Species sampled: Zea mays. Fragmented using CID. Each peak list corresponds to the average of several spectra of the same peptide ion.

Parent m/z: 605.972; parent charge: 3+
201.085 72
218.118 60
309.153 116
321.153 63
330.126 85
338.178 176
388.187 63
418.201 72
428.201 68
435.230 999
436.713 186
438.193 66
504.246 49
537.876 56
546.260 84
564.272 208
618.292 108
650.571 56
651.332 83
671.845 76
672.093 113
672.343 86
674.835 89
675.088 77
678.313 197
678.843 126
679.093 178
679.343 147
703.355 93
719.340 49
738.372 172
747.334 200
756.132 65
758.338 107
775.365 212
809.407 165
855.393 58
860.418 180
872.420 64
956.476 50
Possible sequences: {"RQFADELFASANAFTK": "good"}
Modifications: none
Molecular formula: C82H122N22O25
Cleavages seen: 5 of 15
Source protein: Protein IN2-1 (IN2-1, P49248)
Protein positions: 121-136
Protein's organism: Zea mays
Order not fixed by the main ion series: R1-D5, S10-K16
Peak identities:
201.085 72 ?
218.118 60 ?
309.153 116 ?
321.153 63 ?
330.126 85 ?
338.178 176 ?
388.187 63 ?
418.201 72 ?
428.201 68 ?
435.230 999 ?
436.713 186 ?
438.193 66 ?
504.246 49 b8++
537.876 56 ?
546.260 84 ?
564.272 208 ?
618.292 108 b5
650.571 56 ?
651.332 83 ?
671.845 76 ?
672.093 113 ?
672.343 86 ?
674.835 89 ?
675.088 77 ?
678.313 197 ?
678.843 126 ?
679.093 178 ?
679.343 147 ?
703.355 93 ?
719.340 49 a6
738.372 172 y7
747.334 200 b6
756.132 65 ?
758.338 107 ?
775.365 212 ?
809.407 165 y8
855.393 58 ?
860.418 180 b7
872.420 64 ?
956.476 50 y9